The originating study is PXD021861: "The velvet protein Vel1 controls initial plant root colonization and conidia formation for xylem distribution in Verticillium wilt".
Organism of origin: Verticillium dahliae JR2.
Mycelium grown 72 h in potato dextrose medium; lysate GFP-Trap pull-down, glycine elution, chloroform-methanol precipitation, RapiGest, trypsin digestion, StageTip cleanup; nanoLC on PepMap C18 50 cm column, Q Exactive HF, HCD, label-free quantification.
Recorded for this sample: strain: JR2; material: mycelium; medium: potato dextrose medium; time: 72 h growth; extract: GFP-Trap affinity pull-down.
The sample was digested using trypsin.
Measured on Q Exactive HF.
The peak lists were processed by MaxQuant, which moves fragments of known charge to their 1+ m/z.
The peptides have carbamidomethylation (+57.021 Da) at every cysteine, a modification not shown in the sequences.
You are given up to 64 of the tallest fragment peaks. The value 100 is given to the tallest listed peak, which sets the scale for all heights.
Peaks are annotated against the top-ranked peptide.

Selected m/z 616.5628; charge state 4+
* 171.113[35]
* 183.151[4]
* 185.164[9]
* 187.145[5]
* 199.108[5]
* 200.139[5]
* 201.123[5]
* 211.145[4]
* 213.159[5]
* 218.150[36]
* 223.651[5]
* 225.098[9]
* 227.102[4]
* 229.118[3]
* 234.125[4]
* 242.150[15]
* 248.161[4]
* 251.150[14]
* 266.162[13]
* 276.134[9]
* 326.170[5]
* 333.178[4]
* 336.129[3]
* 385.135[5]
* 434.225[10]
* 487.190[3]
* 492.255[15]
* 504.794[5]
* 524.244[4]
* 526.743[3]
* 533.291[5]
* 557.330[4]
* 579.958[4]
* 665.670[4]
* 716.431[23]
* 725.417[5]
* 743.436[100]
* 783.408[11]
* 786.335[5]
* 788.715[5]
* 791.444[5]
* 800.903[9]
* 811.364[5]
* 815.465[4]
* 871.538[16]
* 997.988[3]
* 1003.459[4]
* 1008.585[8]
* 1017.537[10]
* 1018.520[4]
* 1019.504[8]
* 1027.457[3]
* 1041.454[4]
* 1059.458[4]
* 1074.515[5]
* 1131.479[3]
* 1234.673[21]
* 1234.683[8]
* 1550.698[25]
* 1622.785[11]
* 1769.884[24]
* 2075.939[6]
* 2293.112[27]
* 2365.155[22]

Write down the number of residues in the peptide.
It contains 22 residues.

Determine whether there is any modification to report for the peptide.
Negative.

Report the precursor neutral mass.
Using (m/z − 1.00728) × 4, the mass is 2462.222 Da.

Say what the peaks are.
mz,ion
218.150,y2
333.178,y3
434.225,y4
533.291,y5
743.436,y7
871.538,y8
1008.585,y9
504.794,y9++
1234.683,y11
1769.884,y15
2293.112,y20
788.715,y21+++
171.113,b2
242.150,b3
200.139,y2-H2O
201.123,y2-NH3
725.417,y7-H2O
183.151,internal-PI-CO
185.164,internal-IV-CO
199.108,internal-PE-CO
211.145,internal-PI
213.159,internal-IV
225.098,internal-SH
227.102,internal-PE
229.118,internal-VE
266.162,internal-HK
492.255,internal-PEHK

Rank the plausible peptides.
VAAVESHFDSWPEHKPIVTDAK, probability 99%

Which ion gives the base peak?
The peak at m/z 743.436 belongs to y7, i.e. the last 7 residues (PIVTDAK), charge 1+.

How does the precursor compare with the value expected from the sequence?
Calculation gives m/z 616.5630, hence an error of -0.4 ppm.

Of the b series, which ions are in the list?
b2 and b3.